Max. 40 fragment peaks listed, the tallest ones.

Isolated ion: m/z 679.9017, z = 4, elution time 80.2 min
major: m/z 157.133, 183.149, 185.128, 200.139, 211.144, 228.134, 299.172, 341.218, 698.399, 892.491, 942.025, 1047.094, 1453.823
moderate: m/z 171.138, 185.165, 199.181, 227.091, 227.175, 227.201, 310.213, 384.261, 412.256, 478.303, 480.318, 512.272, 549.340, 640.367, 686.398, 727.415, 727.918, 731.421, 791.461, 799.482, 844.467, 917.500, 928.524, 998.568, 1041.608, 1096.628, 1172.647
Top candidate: ALNLIVPIVSDKPAIMLELHAAFLK
How sure: 99%
Mods: none
Monoisotopic mass: 2715.5761 Da
Precursor mass error: +0.6 ppm
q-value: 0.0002
Species: Drosophila melanogaster
Measured neutral mass: 2715.578 Da
Residues whose order the peaks leave open: A1-L2, S10-D11, P13-I15, A22-K25
Fragment annotation: 1047.094 [y19++], 698.399 [y19+++], 157.133 [a2+], 299.172 [b3+], 341.218 [internal LNL], 1453.823 [y13+], 200.139 [internal LN-CO], 228.134 [internal LN], 942.025 [y17++], 211.144 [internal PI], 185.128 [b2+], 183.149 [internal PI-CO], 892.491 [y16++], 412.256 [b4+], 640.367 [internal PIVSDK], 310.213 [internal IVP], 686.398 [y6+], 731.421 [y20+++], 1172.647 [y10+], 227.175 [internal LI], 928.524 [y8+], 1041.608 [y9+], 799.482 [y7+], 727.918 [y13++ isotope], 512.272 [internal PIVSD], 998.568 [y18++], 549.340 [y5+], 1096.628 [y20++], 727.415 [y13++], 384.261 [a4+], 791.461 [y14++], 478.303 [y4+], 199.181 [internal LI-CO]

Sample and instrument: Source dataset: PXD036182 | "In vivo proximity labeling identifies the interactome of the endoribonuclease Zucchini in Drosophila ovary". The sample was sourced from Drosophila melanogaster. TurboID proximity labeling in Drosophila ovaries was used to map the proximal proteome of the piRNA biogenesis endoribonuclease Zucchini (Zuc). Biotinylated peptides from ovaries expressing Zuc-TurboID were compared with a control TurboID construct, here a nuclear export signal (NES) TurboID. Sample details: material: ovary; extract: streptavidin-enriched biotinylated peptides. The digest was prepared with trypsin. Instrument: Orbitrap Eclipse (fragmentation by HCD).